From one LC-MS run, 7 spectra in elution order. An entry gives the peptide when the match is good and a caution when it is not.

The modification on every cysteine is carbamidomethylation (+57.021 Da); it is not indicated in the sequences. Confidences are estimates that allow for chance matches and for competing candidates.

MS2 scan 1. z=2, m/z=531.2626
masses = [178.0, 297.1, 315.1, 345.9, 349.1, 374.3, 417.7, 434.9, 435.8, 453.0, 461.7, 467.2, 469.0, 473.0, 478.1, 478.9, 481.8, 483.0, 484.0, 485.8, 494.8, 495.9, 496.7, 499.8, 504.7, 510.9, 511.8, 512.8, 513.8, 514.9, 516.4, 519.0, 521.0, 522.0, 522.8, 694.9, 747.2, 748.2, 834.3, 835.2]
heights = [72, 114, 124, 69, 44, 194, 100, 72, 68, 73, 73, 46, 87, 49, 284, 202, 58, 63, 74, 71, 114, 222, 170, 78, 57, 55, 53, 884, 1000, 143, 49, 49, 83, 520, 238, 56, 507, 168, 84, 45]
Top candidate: VGASPETASSR
Certainty: 99%
Alternatives: n/a
Mods: none
Chemical formula: C42H72N14O18
Bonds covered: 5 of 10
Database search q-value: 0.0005
Fragment ions:
  297.1 b4-H2O
  315.1 b4
  349.1 y3
  374.3 y7^2+
  417.7 y8^2+
  481.8 y10^2+
  521.0 y5
  522.0 prec-H2O^2+
  747.2 y7
  748.2 y7 isotope
  834.3 y8
  835.2 y8 isotope

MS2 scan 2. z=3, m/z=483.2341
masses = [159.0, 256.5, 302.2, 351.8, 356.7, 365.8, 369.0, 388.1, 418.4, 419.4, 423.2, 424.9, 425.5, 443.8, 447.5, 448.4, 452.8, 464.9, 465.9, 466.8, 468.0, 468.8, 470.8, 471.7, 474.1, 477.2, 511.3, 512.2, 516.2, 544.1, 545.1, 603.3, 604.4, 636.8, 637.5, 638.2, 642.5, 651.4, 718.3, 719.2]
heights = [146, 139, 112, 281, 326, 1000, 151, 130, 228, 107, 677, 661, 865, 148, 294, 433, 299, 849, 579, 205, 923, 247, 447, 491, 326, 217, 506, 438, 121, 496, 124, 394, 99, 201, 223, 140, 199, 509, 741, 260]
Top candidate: RASNDWDSQQLK
Certainty: 99%
Alternatives: n/a
Mods: none
Chemical formula: C60H94N20O22
Bonds covered: 6 of 11
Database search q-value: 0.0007
Fragment ions:
  159.0 imm(W)
  302.2 y5^2+
  365.8 b6^2+
  388.1 y3
  423.2 b7^2+
  443.8 y7-H2O^2+
  452.8 y7^2+
  477.2 prec-H2O^3+
  516.2 y4
  544.1 b5
  545.1 b5 isotope
  603.3 y5
  604.4 y5 isotope
  651.4 b11^2+
  718.3 y6
  719.2 y6 isotope

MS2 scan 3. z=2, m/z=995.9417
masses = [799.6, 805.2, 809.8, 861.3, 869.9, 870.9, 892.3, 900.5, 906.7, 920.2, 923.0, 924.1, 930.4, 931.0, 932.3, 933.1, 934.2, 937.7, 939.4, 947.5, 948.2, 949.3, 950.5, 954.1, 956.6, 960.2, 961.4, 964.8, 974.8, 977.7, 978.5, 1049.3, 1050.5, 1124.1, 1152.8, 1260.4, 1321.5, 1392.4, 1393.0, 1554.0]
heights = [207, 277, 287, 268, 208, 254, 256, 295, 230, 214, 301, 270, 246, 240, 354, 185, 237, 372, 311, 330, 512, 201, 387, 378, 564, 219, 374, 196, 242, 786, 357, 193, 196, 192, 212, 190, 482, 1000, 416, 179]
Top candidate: YSSTACGSQTACIAVVCR
Certainty: 60%
Alternatives: n/a
Fragment ions:
  870.9 y16^2+
  930.4 y8-H2O
  948.2 y8
  949.3 y8 isotope
  1049.3 y9
  1321.5 y12

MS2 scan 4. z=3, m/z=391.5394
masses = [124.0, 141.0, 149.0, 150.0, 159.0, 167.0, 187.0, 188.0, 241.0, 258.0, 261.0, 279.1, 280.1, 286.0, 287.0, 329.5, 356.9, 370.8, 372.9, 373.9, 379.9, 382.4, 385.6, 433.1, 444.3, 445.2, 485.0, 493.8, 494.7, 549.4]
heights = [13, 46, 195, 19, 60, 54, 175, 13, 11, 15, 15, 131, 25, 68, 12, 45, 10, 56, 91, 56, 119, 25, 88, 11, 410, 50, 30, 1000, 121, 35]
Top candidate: GEVFTLHVDR
Certainty: 90%
Alternatives: n/a
Mods: none
Chemical formula: C52H81N15O16
Bonds covered: 4 of 9
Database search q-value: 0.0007
Fragment ions:
  159.0 a2
  187.0 b2
  286.0 b3
  370.8 y6^2+
  372.9 y9^3+
  385.6 prec-H2O^3+
  444.3 y7^2+
  485.0 y8-H2O^2+
  493.8 y8^2+
  549.4 y9-H2O^2+

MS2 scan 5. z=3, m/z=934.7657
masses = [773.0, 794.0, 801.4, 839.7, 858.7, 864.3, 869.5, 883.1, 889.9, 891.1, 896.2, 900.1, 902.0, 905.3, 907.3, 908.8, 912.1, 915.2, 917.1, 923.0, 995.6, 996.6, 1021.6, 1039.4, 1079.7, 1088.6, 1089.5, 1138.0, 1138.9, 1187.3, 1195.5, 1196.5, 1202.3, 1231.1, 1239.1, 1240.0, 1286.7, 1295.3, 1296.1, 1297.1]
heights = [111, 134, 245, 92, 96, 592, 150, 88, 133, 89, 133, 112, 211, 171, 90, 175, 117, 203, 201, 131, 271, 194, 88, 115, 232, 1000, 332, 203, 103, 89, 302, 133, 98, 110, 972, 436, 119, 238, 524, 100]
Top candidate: VLISDVGETCAQNINGMNLDHDVCK
Certainty: 90%
Alternatives: n/a
Mods: only the fixed ones
Chemical formula: C114H188N34O42S3
Bonds covered: 6 of 24
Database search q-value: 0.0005
Protein: Uncharacterized protein (PMACD_LOCUS6045, A0A821RHB0)
Fragment ions:
  864.3 y23^3+
  902.0 b17^2+ or y24^3+
  995.6 y17^2+
  1088.6 y19^2+
  1138.0 y20^2+
  1195.5 y21^2+
  1239.1 y22^2+

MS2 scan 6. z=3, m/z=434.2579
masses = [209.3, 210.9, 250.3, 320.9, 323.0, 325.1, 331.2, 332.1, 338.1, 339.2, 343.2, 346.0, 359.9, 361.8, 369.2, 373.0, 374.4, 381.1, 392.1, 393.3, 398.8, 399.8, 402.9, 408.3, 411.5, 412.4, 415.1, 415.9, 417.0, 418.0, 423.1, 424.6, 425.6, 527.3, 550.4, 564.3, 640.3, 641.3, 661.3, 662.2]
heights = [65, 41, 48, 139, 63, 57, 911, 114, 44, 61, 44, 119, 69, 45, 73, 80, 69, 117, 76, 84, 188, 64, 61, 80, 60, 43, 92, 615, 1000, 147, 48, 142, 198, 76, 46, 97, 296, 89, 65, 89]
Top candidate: KIGIDLPFLER
Certainty: 98%
Alternatives: n/a
Mods: none
Chemical formula: C61H101N15O16
Bonds covered: 4 of 10
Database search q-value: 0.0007
Fragment ions:
  320.9 b6^2+
  331.2 y5^2+
  369.2 b7^2+
  417.0 y3
  418.0 y3 isotope
  527.3 b5
  564.3 y4
  640.3 b6
  641.3 b6 isotope
  661.3 y5

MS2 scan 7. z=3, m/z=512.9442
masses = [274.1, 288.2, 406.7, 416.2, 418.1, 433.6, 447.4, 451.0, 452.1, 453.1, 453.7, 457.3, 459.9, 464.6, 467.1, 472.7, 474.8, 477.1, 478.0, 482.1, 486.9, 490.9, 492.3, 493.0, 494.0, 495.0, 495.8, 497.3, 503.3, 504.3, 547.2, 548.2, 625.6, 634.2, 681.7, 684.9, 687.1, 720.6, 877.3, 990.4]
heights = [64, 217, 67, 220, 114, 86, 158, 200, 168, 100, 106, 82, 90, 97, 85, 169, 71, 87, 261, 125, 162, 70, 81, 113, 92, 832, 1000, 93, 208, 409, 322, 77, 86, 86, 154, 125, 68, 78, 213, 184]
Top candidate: APPGPTIDQLMQLR
Certainty: 90%
Alternatives: n/a
Mods: none
Chemical formula: C67H113N19O20S
Bonds covered: 7 of 13
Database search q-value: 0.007
Fragment ions:
  274.1 y4^2+
  288.2 y2
  416.2 y3
  486.9 b10-H2O^2+
  495.8 b10^2+
  547.2 y4
  548.2 y4 isotope
  625.6 b12^2+
  634.2 b7
  681.7 b13^2+
  684.9 y12^2+
  877.3 b9
  990.4 b10

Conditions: This one is from Pieris rapae rapae. Sperm from ejaculatory duct separated by panning in PBS with protease inhibitor, pelleted; tryptic peptides on 50 cm PepMap C18, 240 min gradient, Orbitrap Fusion Lumos DDA positive mode, CID MS2; label-free quantification in Proteome Discoverer 2.4. Sample details: health: wild-caught adult male. Proteolytic enzyme: trypsin. Note that the data were acquired on Orbitrap Fusion Lumos with CID fragmentation. Fragment tolerance: 0.5 m/z.